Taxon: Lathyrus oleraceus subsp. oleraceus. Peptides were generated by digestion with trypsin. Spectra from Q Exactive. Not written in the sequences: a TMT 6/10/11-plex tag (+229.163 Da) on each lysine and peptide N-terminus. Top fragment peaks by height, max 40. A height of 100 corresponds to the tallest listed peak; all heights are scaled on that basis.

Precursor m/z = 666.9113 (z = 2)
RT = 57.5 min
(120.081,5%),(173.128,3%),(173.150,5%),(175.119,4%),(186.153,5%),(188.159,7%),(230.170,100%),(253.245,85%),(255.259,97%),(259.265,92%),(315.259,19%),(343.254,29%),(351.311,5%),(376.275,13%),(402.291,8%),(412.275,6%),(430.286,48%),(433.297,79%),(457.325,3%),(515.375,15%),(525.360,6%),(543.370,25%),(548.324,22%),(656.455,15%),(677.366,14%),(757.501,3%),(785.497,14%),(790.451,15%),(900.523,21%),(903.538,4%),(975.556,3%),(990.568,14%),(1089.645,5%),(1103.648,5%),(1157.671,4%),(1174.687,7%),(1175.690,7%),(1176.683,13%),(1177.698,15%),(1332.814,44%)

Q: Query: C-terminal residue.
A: The residue is lysine (K).

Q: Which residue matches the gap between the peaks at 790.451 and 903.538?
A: The residue mass of leucine or isoleucine (L/I) is 113.084, which matches the gap of 113.087.

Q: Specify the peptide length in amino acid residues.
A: 8 residues.

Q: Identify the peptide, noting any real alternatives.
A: LSILEDGK (0.99)

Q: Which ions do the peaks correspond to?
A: cleaved tag 230.170 | y2 433.297 | b2 430.286 | precursor 1332.814 | b1 343.254 | b3 543.370 | y3 548.324 | b6 900.523 | a1 315.259 | b4 656.455 | y5 790.451 | a3 515.375 | y7 990.568 | y4 677.366 | b5 785.497 | y1 376.275 | a2 402.291 | b3-H2O 525.360 | b2-H2O 412.275 | y6 903.538 | a5 757.501

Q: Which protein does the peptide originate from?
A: ABA-responsive protein ABR17 (Q06931, Pisum sativum), residues 56 to 63 (other genes whose proteins hold it: 1).

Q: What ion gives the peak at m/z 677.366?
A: That's y4 at m/z 677.366, in other words the last 4 residues (EDGK), charge 1+.

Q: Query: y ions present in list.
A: y1, y2, y3, y4, y5, y6 and y7.

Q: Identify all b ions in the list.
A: b1, b2, b3, b4, b5 and b6.